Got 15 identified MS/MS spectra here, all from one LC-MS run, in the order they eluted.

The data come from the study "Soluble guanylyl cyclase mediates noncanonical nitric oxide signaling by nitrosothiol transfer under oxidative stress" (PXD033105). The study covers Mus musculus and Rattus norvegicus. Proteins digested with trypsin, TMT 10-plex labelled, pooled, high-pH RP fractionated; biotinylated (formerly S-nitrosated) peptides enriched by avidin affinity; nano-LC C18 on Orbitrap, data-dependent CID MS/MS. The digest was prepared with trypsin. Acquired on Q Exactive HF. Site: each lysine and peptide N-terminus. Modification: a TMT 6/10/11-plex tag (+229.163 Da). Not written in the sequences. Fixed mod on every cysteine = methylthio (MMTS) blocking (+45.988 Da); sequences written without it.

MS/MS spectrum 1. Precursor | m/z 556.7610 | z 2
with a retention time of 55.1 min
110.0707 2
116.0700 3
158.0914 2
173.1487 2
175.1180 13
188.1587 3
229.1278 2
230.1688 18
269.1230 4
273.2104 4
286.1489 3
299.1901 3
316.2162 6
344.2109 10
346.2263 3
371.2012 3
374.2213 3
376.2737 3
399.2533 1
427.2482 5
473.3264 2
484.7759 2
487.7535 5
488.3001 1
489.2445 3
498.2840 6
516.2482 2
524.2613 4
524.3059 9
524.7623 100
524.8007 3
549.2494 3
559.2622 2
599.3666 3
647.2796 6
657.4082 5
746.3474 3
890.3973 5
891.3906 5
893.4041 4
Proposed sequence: NM(+15.99)ACVQR - 0.90
Backbone bonds with an ion: 2 of 6; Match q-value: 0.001; Observed mass: 1111.507 Da
Interpreted peaks: 158.09 -> y1-NH3, 175.12 -> y1, 230.17 -> intact tag, 286.15 -> y2-NH3, 316.22 -> a1, 344.21 -> b1, 427.25 -> b2-CH4SO, 498.28 -> b3-CH4SO, 524.76 -> p-CH4SO(2+), 647.28 -> b4-CH4SO, 746.35 -> b5-CH4SO

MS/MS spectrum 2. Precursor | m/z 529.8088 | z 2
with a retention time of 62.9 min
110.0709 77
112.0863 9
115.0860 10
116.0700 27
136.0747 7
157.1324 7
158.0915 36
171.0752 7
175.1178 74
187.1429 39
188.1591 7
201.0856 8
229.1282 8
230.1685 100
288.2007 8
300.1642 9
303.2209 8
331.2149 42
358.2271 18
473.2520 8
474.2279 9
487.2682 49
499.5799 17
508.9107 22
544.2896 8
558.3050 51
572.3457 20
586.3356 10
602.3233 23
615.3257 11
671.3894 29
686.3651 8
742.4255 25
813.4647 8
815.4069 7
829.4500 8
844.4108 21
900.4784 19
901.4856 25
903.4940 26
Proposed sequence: QEALAAAR - 0.95 or QEAIAAAR - 0.05
The sequence fits with Ile and with Leu.
Backbone bonds with an ion: 7 of 7; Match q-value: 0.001; Observed mass: 1057.603 Da
Interpreted peaks (best match): 112.09 -> immonium R-NH3, 158.09 -> y1-NH3, 175.12 -> y1, 229.13 -> y2-NH3, 230.17 -> intact tag, 300.16 -> y3-NH3, 358.23 -> b1, 487.27 -> b2, 558.31 -> b3, 572.35 -> y6, 671.39 -> b4, 742.43 -> b5, 813.46 -> b6

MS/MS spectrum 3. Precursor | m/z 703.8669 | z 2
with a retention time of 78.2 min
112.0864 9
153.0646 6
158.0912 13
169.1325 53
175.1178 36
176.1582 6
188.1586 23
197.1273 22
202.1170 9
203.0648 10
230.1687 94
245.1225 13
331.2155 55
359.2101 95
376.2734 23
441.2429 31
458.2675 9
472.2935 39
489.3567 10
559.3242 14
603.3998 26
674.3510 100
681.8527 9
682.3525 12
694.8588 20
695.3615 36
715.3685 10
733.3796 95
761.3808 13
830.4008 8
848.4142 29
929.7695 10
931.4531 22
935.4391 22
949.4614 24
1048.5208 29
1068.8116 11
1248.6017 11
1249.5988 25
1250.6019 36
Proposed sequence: EISDSSTPVSR - 0.99
Backbone bonds with an ion: 8 of 10; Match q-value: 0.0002; Observed mass: 1405.719 Da
Interpreted peaks: 112.09 -> immonium R-NH3, 158.09 -> y1-NH3, 169.13 -> internal-PV-CO, 175.12 -> y1, 197.13 -> internal-PV, 203.06 -> internal-SD, 230.17 -> intact tag, 245.12 -> y2-NH3, 331.22 -> a1, 359.21 -> b1, 441.24 -> y4-NH3, 458.27 -> y4, 472.29 -> b2, 559.32 -> b3, 674.35 -> b4, 694.86 -> p-H2O(2+), 715.37 -> y7-H2O, 733.38 -> y7, 761.38 -> b5, 830.40 -> b6-H2O, 848.41 -> b6, 931.45 -> b7-H2O, 935.44 -> y9, 949.46 -> b7, 1048.52 -> y10

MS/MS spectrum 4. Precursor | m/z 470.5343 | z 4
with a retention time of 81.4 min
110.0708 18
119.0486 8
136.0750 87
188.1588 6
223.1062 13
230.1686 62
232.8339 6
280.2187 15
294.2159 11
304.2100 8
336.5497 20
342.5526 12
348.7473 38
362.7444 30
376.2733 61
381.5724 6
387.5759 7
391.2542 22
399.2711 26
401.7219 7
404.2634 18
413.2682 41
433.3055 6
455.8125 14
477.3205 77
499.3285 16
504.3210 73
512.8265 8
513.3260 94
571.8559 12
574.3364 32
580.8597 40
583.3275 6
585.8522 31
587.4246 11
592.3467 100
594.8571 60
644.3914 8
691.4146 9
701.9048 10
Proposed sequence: KHTLSYVDTK - 0.99
Backbone bonds with an ion: 8 of 9; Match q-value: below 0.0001; From protein: Succinate dehydrogenase [ubiquinone] flavoprotein subunit, mitochondrial (Sdha, Q920L2); Location: 616-625; Organism: Rattus norvegicus; Observed mass: 1878.108 Da
Interpreted peaks: 110.07 -> immonium H, 136.08 -> immonium Y, 230.17 -> intact tag, 294.22 -> b1(2+), 342.55 -> b5(3+), 362.74 -> b2(2+), 376.27 -> y1, 404.26 -> b3-H2O(2+), 413.27 -> b3(2+), 477.32 -> y2, 504.32 -> b5-H2O(2+), 513.33 -> b5(2+), 574.34 -> y3-H2O, 585.85 -> b6-H2O(2+), 587.42 -> b1, 592.35 -> y3, 594.86 -> b6(2+), 644.39 -> b7(2+), 691.41 -> y4, 701.90 -> b8(2+)

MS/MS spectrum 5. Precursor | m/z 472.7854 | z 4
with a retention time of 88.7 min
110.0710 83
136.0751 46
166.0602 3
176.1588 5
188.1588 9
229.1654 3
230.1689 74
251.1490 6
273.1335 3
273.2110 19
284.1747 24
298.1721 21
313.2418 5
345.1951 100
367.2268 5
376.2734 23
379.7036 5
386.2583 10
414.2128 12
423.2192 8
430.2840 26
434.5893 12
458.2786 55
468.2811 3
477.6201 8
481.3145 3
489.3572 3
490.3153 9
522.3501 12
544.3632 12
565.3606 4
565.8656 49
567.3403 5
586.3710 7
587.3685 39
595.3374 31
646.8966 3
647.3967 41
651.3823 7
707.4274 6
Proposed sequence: DIHYSVKPNK - 0.99
Backbone bonds with an ion: 8 of 9; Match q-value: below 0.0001; Observed mass: 1887.112 Da
Interpreted peaks: 110.07 -> immonium H, 136.08 -> immonium Y, 230.17 -> intact tag, 251.15 -> internal-IH, 298.17 -> b3(2+), 345.20 -> b1, 376.27 -> y1, 379.70 -> b4(2+), 414.21 -> b5-H2O(2+), 423.22 -> b5(2+), 430.28 -> a2, 434.59 -> b7(3+), 458.28 -> b2, 468.28 -> p-H2O(4+), 477.62 -> y8(3+), 490.32 -> y2, 522.35 -> y5(2+), 544.36 -> internal-SVK, 565.87 -> y6(2+), 567.34 -> a3, 587.37 -> y3, 595.34 -> b3, 647.40 -> y7(2+), 651.38 -> b7(2+), 707.43 -> internal-YSVK

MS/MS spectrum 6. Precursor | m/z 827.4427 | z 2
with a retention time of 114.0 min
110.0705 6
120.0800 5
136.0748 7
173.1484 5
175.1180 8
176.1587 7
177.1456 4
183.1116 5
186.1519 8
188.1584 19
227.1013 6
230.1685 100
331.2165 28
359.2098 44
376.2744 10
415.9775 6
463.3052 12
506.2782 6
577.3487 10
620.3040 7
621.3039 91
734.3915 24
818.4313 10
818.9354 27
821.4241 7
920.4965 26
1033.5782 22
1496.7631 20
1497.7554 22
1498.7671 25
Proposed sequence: EFDISQQNSK - 0.99
Backbone bonds with an ion: 8 of 9; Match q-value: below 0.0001; Observed mass: 1652.871 Da
Interpreted peaks: 120.08 -> immonium F, 230.17 -> intact tag, 331.22 -> a1, 359.21 -> b1, 376.27 -> y1, 463.31 -> y2, 506.28 -> b2, 577.35 -> y3, 621.30 -> b3, 734.39 -> b4, 818.43 -> p-H2O(2+), 818.94 -> p-NH3(2+), 821.42 -> b5, 920.50 -> y6, 1033.58 -> y7

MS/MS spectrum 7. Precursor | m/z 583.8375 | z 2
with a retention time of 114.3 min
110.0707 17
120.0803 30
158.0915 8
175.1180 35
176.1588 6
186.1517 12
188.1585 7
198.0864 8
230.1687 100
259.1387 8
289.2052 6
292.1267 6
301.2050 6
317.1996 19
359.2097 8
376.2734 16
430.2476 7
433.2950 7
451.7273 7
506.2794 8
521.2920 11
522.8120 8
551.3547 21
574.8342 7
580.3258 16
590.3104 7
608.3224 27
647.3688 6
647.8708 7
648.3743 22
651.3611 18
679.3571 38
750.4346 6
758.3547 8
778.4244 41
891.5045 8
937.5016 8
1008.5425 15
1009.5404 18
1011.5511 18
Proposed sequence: SFGSAVLTR - 0.99
Backbone bonds with an ion: 7 of 8; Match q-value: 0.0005; Observed mass: 1165.660 Da
Interpreted peaks: 120.08 -> immonium F, 158.09 -> y1-NH3, 175.12 -> y1, 230.17 -> intact tag, 259.14 -> y2-NH3, 289.21 -> a1, 292.13 -> internal-FGS, 317.20 -> b1, 521.29 -> b3, 574.83 -> p-H2O(2+), 580.33 -> a4, 590.31 -> b4-H2O, 608.32 -> b4, 651.36 -> a5, 679.36 -> b5, 750.43 -> a6, 778.42 -> b6, 891.50 -> b7

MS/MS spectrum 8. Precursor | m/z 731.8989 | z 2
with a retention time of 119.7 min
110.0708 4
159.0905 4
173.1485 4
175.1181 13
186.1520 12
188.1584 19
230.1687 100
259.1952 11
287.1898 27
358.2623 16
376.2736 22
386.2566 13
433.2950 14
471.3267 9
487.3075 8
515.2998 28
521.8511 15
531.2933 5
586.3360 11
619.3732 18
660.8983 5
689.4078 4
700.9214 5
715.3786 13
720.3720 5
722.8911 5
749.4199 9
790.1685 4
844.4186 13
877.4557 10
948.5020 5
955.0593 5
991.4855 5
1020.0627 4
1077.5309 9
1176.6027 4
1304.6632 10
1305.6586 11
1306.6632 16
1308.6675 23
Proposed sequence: GVEAEEWGK - 0.99
Backbone bonds with an ion: 8 of 8; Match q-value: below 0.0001; Observed mass: 1461.783 Da
Interpreted peaks: 159.09 -> immonium W, 230.17 -> intact tag, 259.20 -> a1, 287.19 -> b1, 358.26 -> a2, 376.27 -> y1, 386.26 -> b2, 433.30 -> y2, 487.31 -> a3, 515.30 -> b3, 586.34 -> b4, 619.37 -> y3, 715.38 -> b5, 722.89 -> p-H2O(2+), 844.42 -> b6, 877.46 -> y5, 948.50 -> y6, 1077.53 -> y7, 1176.60 -> y8

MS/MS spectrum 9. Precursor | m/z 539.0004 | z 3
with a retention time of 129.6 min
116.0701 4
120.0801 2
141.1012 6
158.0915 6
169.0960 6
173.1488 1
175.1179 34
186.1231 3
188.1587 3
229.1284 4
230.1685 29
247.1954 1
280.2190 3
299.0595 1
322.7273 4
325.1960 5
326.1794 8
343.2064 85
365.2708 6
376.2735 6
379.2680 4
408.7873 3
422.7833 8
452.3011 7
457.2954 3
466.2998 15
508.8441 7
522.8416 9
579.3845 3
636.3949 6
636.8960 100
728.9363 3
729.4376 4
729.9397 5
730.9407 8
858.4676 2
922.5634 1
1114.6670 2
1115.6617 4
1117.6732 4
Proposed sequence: KGLSSILDPAR - 0.99
Backbone bonds with an ion: 8 of 10; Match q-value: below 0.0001; Observed mass: 1613.979 Da
Interpreted peaks: 141.10 -> internal-PA-CO, 158.09 -> y1-NH3, 169.10 -> internal-PA, 175.12 -> y1, 229.13 -> y2-NH3, 230.17 -> intact tag, 322.73 -> b2(2+), 325.20 -> y3-H2O, 326.18 -> y3-NH3, 343.21 -> y3, 379.27 -> b3(2+), 422.78 -> b4(2+), 457.30 -> b5-H2O(2+), 466.30 -> b5(2+), 522.84 -> b6(2+), 579.38 -> b7(2+), 636.90 -> b8(2+), 858.47 -> y8

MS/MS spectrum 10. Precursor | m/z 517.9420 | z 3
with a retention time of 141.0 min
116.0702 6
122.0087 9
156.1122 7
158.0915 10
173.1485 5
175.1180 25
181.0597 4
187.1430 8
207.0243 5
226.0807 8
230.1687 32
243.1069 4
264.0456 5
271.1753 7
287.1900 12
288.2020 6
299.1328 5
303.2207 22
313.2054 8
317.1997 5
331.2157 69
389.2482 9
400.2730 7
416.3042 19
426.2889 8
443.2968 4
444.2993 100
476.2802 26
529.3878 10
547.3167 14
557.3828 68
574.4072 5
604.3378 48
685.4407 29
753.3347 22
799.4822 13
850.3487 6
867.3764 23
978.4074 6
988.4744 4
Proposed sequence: TLIQNCGASTIR - 0.99
Backbone bonds with an ion: 11 of 11; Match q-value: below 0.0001; Observed mass: 1550.804 Da
Interpreted peaks: 158.09 -> y1-NH3, 175.12 -> y1, 207.02 -> internal-CG, 230.17 -> intact tag, 243.11 -> internal-QN, 264.05 -> internal-NC, 271.18 -> y2-NH3, 288.20 -> y2, 303.22 -> a1, 331.22 -> b1, 389.25 -> y3, 416.30 -> a2, 426.29 -> b2-H2O, 444.30 -> b2, 476.28 -> y4, 529.39 -> a3, 547.32 -> y5, 557.38 -> b3, 604.34 -> y6, 685.44 -> b4, 753.33 -> y7, 799.48 -> b5, 850.35 -> y8-NH3, 867.38 -> y8, 978.41 -> y9-NH3, 988.47 -> b7-NH3

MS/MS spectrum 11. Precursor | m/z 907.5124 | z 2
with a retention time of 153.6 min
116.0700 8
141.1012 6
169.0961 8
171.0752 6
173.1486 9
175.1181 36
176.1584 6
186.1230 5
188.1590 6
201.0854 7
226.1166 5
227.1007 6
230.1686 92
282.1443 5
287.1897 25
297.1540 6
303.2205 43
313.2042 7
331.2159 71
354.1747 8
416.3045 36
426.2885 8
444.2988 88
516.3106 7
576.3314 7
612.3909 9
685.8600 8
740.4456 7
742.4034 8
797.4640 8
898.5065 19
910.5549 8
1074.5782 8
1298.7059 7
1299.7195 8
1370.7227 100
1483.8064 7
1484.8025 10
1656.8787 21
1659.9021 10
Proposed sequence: TLPAQGLSTAEVLER - 0.99
Backbone bonds with an ion: 8 of 14; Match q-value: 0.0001; From protein: Sphingosine-1-phosphate lyase 1 (Sgpl1, Q8CHN6); Location: 115-129; Organism: Rattus norvegicus; Observed mass: 1813.010 Da
Interpreted peaks: 141.10 -> internal-PA-CO, 169.10 -> internal-PA, 175.12 -> y1, 201.09 -> internal-AE, 230.17 -> intact tag, 297.15 -> internal-PAQ, 303.22 -> a1, 331.22 -> b1, 354.17 -> internal-PAQG, 416.30 -> a2, 426.29 -> b2-H2O, 444.30 -> b2, 516.31 -> y4, 612.39 -> b4, 685.86 -> y13(2+), 740.45 -> b5, 742.40 -> y14(2+), 797.46 -> b6, 898.51 -> p-H2O(2+), 910.55 -> b7, 1074.58 -> y10, 1298.71 -> b11, 1299.72 -> b11+i, 1370.72 -> y13, 1483.81 -> y14, 1484.80 -> y14+i

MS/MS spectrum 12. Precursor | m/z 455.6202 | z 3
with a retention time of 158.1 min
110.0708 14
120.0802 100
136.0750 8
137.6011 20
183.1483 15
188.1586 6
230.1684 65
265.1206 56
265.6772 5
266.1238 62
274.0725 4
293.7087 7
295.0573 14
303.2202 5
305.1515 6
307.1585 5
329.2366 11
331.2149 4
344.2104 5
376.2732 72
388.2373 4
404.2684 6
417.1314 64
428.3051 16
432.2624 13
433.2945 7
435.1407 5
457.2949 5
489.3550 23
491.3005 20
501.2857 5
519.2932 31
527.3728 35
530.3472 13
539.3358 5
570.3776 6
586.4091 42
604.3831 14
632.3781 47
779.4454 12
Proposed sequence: TTSLFPIK - 0.99
Backbone bonds with an ion: 7 of 7; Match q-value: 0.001; Observed mass: 1363.839 Da
Interpreted peaks: 120.08 -> immonium F, 230.17 -> intact tag, 293.71 -> y3(2+), 303.22 -> a1, 331.21 -> b1, 376.27 -> y1, 404.27 -> a2, 432.26 -> b2, 489.36 -> y2, 491.30 -> a3, 501.29 -> b3-H2O, 519.29 -> b3, 586.41 -> y3, 604.38 -> a4, 632.38 -> b4, 779.45 -> b5

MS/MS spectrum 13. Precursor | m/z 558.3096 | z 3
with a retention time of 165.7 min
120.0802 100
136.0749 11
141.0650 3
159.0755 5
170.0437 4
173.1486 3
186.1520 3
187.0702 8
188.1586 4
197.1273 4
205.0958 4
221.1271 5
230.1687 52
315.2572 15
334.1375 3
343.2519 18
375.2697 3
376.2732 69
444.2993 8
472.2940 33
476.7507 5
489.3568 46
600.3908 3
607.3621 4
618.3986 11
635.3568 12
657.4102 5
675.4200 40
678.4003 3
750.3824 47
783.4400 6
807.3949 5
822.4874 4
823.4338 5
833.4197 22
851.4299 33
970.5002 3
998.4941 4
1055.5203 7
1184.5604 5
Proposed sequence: IEYDTFGELK - 0.99
Backbone bonds with an ion: 9 of 9; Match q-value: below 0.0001; From protein: Fumarate hydratase, mitochondrial (Fh, P14408); Location: 49-58; Organism: Rattus norvegicus; Observed mass: 1671.907 Da
Interpreted peaks: 120.08 -> immonium F, 136.07 -> immonium Y, 159.08 -> internal-GE-CO, 187.07 -> internal-GE, 205.10 -> internal-FG, 230.17 -> intact tag, 315.26 -> a1, 334.14 -> internal-FGE, 343.25 -> b1, 376.27 -> y1, 444.30 -> a2, 472.29 -> b2, 489.36 -> y2, 600.39 -> y3-H2O, 607.36 -> a3, 618.40 -> y3, 635.36 -> b3, 657.41 -> y4-H2O, 675.42 -> y4, 750.38 -> b4, 822.49 -> y5, 823.43 -> a5, 833.42 -> b5-H2O, 851.43 -> b5, 970.50 -> a6, 998.49 -> b6, 1055.52 -> b7, 1184.56 -> b8

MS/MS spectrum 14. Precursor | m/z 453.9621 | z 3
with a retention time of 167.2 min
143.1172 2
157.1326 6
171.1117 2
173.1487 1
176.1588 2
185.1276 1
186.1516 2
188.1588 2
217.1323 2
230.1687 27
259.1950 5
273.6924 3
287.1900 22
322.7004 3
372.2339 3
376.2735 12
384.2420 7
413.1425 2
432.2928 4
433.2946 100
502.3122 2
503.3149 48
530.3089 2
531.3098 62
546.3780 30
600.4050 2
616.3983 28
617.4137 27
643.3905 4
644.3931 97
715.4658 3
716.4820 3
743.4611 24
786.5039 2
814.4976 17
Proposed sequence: GPFLVALGK - 0.99
Backbone bonds with an ion: 8 of 8; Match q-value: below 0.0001; Observed mass: 1358.864 Da
Interpreted peaks: 143.12 -> internal-VA-CO, 157.13 -> internal-AL-CO, 171.11 -> internal-VA, 185.13 -> internal-AL, 230.17 -> intact tag, 259.20 -> a1, 273.69 -> y3(2+), 287.19 -> b1, 376.27 -> y1, 384.24 -> b2, 433.29 -> y2, 503.31 -> a3, 531.31 -> b3, 546.38 -> y3, 616.40 -> a4, 617.41 -> y4, 644.39 -> b4, 715.47 -> a5, 716.48 -> y5, 743.46 -> b5, 786.50 -> a6, 814.50 -> b6

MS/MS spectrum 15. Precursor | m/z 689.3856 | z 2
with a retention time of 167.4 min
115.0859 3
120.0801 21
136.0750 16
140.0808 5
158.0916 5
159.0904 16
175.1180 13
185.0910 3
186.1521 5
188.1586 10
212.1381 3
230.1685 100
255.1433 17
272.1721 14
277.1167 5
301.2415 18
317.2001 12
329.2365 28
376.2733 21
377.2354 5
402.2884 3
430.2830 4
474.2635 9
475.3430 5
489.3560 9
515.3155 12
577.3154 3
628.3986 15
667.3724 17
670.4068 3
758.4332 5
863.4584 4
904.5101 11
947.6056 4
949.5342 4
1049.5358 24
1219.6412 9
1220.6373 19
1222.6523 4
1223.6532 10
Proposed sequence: VWLFETTPR - 0.99
Backbone bonds with an ion: 6 of 8; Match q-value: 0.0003; Observed mass: 1376.757 Da
Interpreted peaks: 120.08 -> immonium F, 158.09 -> y1-NH3, 159.09 -> immonium W, 175.12 -> y1, 230.17 -> intact tag, 255.14 -> y2-NH3, 272.17 -> y2, 277.12 -> internal-FE, 301.24 -> a1, 329.24 -> b1, 474.26 -> y4, 515.32 -> b2, 628.40 -> b3, 863.46 -> y7, 904.51 -> b5, 1049.54 -> y8